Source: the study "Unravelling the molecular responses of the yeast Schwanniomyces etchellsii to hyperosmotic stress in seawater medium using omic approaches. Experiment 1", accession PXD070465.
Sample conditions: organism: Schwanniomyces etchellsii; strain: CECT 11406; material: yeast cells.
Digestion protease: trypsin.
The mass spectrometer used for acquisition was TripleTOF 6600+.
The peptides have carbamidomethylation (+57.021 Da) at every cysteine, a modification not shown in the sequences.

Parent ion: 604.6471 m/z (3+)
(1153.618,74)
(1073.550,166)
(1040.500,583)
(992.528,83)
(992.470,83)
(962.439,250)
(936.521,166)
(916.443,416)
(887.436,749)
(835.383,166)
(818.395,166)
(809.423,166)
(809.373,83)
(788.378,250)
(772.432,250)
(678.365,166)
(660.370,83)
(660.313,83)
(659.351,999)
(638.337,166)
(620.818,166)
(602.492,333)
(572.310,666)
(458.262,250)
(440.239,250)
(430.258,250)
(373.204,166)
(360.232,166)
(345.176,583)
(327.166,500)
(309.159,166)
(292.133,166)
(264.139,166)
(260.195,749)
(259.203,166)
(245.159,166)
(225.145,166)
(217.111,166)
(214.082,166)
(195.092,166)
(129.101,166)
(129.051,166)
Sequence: GHDKTVTSVDISPDGKR, probability 0.90
Modified residues: none
Mass error: +1.2 ppm
Cleavages seen: 7 of 16
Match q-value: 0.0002
Explained peaks:
y3 360.232
y5 572.310
y6 659.351
y7 772.432
y10 1073.550
y15 2+ 809.423
b6 638.337
b10 1040.500
b12 2+ 620.818
b8-NH3 809.373
int DKT-H2O 327.166
int DKT 345.176